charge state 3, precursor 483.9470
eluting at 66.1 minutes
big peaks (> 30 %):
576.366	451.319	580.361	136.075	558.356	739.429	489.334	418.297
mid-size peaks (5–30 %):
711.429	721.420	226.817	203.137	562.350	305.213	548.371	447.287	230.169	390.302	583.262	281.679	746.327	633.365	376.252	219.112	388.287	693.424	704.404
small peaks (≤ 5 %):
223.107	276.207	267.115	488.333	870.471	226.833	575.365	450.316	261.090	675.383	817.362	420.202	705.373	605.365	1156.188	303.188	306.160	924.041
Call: [+304.2071]-LASYMEK[+304.2071]
ID confidence: confident
Modified residues: a TMTpro tag on the N-terminus and a TMTpro tag on K7 | Chemical formula: C53[13C]14H110N10[15N]4O18S | Precursor mass error: -0.2 ppm | Share of listed intensity explained: 77% | Bond coverage: 6 of 6 | From protein: PilC bacterial type II secretion system protein (pilC, Q6MMW2) | Position in protein: 153-159 | Species: Bdellovibrio bacteriovorus | Observed mass: 1448.819 Da | Order not fixed by the main ion series: none
Labelled peaks: 451.319 = y1; 580.361 = y2; 418.297 = b1; 489.334 = b2; 576.366 = b3; 739.429 = b4; 870.471 = b5; 562.350 = y2-H2O; 281.679 = y2-H2O^2; 558.356 = b3-H2O; 721.420 = b4-H2O; 390.302 = a1; 548.371 = a3; 261.090 = internal-ME; 136.075 = imm(Y); 305.213 = tag ion

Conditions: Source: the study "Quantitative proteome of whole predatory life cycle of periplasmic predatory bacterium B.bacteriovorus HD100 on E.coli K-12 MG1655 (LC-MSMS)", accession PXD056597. Species sampled: Bdellovibrio bacteriovorus HD100. Conditions of this sample: strain: HD100 and K-12 MG1655; material: cell pellet; genotype: wild type; medium: Ca/HEPES buffer. The peptides result from digestion with trypsin. Instrument used: Orbitrap Fusion Lumos.